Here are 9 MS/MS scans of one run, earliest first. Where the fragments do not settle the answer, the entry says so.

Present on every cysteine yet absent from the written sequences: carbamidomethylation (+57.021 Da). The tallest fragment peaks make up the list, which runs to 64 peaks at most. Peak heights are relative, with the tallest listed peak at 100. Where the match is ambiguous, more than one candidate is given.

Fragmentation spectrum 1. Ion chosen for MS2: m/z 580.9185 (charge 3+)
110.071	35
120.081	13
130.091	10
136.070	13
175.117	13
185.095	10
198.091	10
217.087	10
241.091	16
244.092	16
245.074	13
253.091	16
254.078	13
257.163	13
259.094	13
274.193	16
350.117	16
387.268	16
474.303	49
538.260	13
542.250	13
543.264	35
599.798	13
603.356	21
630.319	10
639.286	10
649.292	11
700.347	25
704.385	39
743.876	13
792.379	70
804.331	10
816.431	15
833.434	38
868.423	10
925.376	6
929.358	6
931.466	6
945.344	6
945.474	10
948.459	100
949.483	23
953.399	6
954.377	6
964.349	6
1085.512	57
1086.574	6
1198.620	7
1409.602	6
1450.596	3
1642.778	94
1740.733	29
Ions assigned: 175.12 is y1, 274.19 is y2, 387.27 is y3, 474.30 is y4, 603.36 is y5, 704.39 is y6, 833.43 is y7, 948.46 is y8, 1085.51 is y9, 543.26 is y9^2+, 1198.62 is y10, 599.80 is y10^2+, 700.35 is y12^2+, 257.16 is y2-17, 244.09 is b3-98, 1740.73 is parent, 245.07 is DE internal, 253.09 is HD internal, 110.07 is imm(H)
Candidates:
1) S(ph)SSSNLHDETESLVR, tentative
2) SS(ph)SSNLHDETESLVR, doubtful
3) SSS(ph)SNLHDETESLVR, doubtful

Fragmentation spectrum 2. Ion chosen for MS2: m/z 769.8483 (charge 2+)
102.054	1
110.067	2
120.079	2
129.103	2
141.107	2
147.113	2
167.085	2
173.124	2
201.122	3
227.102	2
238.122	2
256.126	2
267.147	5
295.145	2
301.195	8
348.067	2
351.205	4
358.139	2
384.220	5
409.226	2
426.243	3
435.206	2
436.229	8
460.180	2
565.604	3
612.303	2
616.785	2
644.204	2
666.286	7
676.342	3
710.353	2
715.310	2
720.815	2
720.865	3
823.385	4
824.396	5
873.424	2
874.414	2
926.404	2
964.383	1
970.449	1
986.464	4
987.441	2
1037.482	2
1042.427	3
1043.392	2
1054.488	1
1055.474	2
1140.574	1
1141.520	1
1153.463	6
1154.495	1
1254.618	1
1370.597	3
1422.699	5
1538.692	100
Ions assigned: 147.11 is y1, 666.29 is y6, 1042.43 is y9, 1370.60 is y12, 256.13 is b3, 612.30 is b6, 873.42 is b8, 970.45 is b9, 129.10 is y1-18, 384.22 is y4-98, 1153.46 is y10-17, 238.12 is b3-18, 351.21 is b4-18, 720.87 is parent-98^2+, 1538.69 is parent, 120.08 is imm(F)
Candidates:
1) APSIQDNFPST(ph)PGK, fairly confident
2) APSIQDNFPS(ph)TPGK, doubtful
Elemental formula: C64H100N17O25P
Theoretical neutral mass: 1537.6814 Da

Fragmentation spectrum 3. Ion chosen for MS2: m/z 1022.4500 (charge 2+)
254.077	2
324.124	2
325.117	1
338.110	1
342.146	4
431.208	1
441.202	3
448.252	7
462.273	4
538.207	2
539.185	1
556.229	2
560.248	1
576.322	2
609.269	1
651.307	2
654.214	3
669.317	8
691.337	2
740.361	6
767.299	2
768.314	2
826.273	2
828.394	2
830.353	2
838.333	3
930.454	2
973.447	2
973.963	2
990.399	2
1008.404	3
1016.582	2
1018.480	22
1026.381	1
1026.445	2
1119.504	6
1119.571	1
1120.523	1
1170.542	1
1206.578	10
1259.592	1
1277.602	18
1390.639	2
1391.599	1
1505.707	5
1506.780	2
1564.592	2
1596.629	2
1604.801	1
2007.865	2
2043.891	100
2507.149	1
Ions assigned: 448.25 is y4, 576.32 is y5, 691.34 is y6, 1018.48 is y9, 1206.58 is y11, 1277.60 is y12, 1505.71 is y14, 1604.80 is y15, 539.19 is b5, 654.21 is b6, 767.30 is b7, 838.33 is b8, 1596.63 is b15, 1259.59 is y12-18, 930.45 is y18-17^2+, 342.15 is b4-98, 441.20 is b5-98, 556.23 is b6-98, 669.32 is b7-98, 740.36 is b8-98, 1008.40 is b10-18, 973.45 is parent-98^2+, 2043.89 is parent
Candidates:
1) S(ph)NSAVDIASTPTEDQPGFK, leaning
2) SNS(ph)AVDIASTPTEDQPGFK, doubtful

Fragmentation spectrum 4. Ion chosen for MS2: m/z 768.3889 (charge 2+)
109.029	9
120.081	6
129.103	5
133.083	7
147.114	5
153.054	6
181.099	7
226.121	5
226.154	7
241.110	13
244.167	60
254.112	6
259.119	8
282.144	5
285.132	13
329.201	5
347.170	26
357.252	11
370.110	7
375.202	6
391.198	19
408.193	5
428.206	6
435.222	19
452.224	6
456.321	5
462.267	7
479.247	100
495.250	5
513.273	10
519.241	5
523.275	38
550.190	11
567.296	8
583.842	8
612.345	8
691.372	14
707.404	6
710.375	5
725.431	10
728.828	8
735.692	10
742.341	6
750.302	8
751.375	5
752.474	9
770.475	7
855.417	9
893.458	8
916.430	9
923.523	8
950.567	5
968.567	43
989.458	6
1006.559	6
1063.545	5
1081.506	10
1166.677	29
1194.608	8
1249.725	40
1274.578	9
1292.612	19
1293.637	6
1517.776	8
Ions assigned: 147.11 is y1, 244.17 is y2, 357.25 is y3, 456.32 is y4, 770.48 is y8, 968.57 is y10, 1166.68 is y12, 583.84 is y12^2+, 1292.61 is b13, 129.10 is y1-18, 226.15 is y2-18, 752.47 is y8-18, 950.57 is y10-18, 1249.73 is y13-98, 550.19 is b5-18, 1274.58 is b13-18
Candidates:
1) STT(ph)PTPTGSGLVIPK, tentative
2) S(ph)TTPTPTGSGLVIPK, doubtful
3) ST(ph)TPTPTGSGLVIPK, doubtful

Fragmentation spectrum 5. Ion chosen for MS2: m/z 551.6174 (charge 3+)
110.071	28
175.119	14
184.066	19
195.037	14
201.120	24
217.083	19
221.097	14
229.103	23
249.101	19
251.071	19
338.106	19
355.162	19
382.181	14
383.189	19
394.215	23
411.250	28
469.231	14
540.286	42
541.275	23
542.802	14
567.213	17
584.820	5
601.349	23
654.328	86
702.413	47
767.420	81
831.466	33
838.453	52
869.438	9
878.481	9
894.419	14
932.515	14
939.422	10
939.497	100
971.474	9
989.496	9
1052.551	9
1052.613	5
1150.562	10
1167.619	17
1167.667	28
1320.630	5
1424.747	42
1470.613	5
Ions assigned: 175.12 is y1, 411.25 is y3, 540.29 is y4, 654.33 is y5, 767.42 is y6, 838.45 is y7, 939.50 is y8, 1167.62 is y10, 1424.75 is y13, 394.22 is y3-17, 1150.56 is y10-17, 110.07 is imm(H)
Candidates:
1) NNSGIDITALNEHVR, confident
Elemental formula: C68H113N23O25
Theoretical neutral mass: 1651.8278 Da

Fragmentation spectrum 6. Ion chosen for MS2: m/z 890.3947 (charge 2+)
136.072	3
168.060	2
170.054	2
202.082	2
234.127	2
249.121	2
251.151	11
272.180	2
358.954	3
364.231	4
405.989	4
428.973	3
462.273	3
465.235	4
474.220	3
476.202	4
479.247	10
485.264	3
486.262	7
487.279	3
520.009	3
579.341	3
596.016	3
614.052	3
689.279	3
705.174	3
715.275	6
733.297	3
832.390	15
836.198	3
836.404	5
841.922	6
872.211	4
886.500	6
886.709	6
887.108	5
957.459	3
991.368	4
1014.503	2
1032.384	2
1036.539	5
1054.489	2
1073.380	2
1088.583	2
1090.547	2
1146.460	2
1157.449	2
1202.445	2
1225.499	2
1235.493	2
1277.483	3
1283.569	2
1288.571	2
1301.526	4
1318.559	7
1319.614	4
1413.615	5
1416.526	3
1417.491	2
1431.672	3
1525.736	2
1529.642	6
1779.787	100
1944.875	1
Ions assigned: 476.20 is y4, 1202.45 is y10, 1301.53 is y11, 1416.53 is y12, 1529.64 is y13, 251.15 is b2, 364.23 is b3, 836.40 is b7, 1036.54 is b9, 733.30 is y7-98, 1318.56 is y12-98, 1431.67 is y13-98
Candidates:
1) LHIDVEEISS(ph)TGEDR, tentative
2) LHIDVEEISST(ph)GEDR, doubtful
3) LHIDVEEIS(ph)STGEDR, doubtful

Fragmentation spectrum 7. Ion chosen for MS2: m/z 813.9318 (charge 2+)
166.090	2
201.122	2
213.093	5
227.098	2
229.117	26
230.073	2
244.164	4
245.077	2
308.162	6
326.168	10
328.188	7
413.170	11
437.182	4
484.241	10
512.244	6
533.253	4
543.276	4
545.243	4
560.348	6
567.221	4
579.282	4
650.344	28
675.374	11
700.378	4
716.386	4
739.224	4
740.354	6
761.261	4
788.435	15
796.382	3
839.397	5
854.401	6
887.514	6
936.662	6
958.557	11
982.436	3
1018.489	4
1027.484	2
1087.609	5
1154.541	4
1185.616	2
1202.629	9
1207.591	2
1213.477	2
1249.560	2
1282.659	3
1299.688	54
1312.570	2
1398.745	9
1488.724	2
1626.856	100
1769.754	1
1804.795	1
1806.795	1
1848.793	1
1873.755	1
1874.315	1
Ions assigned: 560.35 is y5, 675.37 is y6, 887.51 is y8, 958.56 is y9, 1087.61 is y10, 1202.63 is y11, 1299.69 is y12, 650.34 is y12^2+, 1398.75 is y13, 229.12 is b2, 328.19 is b3, 740.35 is b7, 1185.62 is y11-17, 1282.66 is y12-17, 201.12 is a2, 1626.86 is parent, 245.08 is DE internal, 413.17 is PDEA internal
Candidates:
1) VEVPDEAVLDNTVVK, confident
Elemental formula: C71H119N17O26
Theoretical neutral mass: 1625.8512 Da

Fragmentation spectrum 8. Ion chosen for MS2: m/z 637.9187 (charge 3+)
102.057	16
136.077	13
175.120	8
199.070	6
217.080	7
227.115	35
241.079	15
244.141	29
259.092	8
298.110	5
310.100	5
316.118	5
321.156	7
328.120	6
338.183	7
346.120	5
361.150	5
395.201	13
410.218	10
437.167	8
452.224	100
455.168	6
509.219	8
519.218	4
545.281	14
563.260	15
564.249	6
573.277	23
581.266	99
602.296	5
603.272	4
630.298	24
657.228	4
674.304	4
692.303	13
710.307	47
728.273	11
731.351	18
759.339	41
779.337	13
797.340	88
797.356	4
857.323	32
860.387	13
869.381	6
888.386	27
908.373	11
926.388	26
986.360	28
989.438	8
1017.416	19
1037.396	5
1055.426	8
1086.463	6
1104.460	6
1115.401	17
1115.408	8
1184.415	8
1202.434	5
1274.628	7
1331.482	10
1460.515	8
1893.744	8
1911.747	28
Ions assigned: 175.12 is y1, 338.18 is y2, 395.20 is y3, 452.22 is y4, 581.27 is y5, 710.31 is y6, 797.34 is y7, 926.39 is y8, 1055.43 is y9, 244.14 is b2, 728.27 is b6, 857.32 is b7, 986.36 is b8, 1115.40 is b9, 1202.43 is b10, 1331.48 is b11, 1460.52 is b12, 321.16 is y2-17, 563.26 is y5-18, 564.25 is y5-17, 692.30 is y6-18, 779.34 is y7-18, 908.37 is y8-18, 519.22 is y9-18^2+, 227.12 is b2-17, 410.22 is b4-98, 573.28 is b5-98, 630.30 is b6-98, 759.34 is b7-98, 888.39 is b8-98, 1017.42 is b9-98, 509.22 is b9-98^2+, 1104.46 is b10-98, 1184.42 is b10-18, 657.23 is b11-18^2+, 1911.75 is parent, 199.07 is ES-18 internal, 217.08 is ES internal, 241.08 is EE-18 internal, 259.09 is EE internal, 136.08 is imm(Y)
Candidates:
1) SRPS(ph)YGEEESEEGGYR, confident
Elemental formula: C75H111N22O35P
Theoretical neutral mass: 1910.7320 Da

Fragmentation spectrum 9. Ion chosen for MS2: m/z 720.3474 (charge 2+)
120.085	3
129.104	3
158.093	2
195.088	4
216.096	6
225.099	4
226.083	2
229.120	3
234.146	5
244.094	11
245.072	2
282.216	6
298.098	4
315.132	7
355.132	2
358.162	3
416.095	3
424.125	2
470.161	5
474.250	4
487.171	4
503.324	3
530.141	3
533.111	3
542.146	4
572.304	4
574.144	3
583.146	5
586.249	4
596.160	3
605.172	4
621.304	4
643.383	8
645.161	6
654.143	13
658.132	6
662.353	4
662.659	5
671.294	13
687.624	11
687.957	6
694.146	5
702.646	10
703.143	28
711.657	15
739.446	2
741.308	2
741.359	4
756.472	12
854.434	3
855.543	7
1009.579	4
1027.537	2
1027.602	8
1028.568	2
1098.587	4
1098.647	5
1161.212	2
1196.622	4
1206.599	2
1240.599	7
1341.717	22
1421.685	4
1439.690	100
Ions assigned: 234.15 is y2, 503.32 is y4, 741.36 is y6, 854.43 is y7, 1196.62 is y11, 244.09 is b2, 315.13 is b3, 487.17 is b5, 586.25 is b6, 129.10 is y1-18, 643.38 is y6-98, 756.47 is y7-98, 855.54 is y8-98, 1027.60 is y10-98, 1098.65 is y11-98, 226.08 is b2-18, 298.10 is b3-17, 470.16 is b5-17, 216.10 is a2, 1439.69 is parent
Candidates:
1) NEAGDVIGT(ph)RISK, fairly confident
2) NEAGDVIGTRIS(ph)K, doubtful
Elemental formula: C56H99N18O24P
Theoretical neutral mass: 1438.6817 Da

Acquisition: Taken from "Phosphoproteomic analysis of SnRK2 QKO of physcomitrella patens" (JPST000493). The sample: organism: Physcomitrella patens. The sample was digested using trypsin. Note that the instrument was TripleTOF 5600.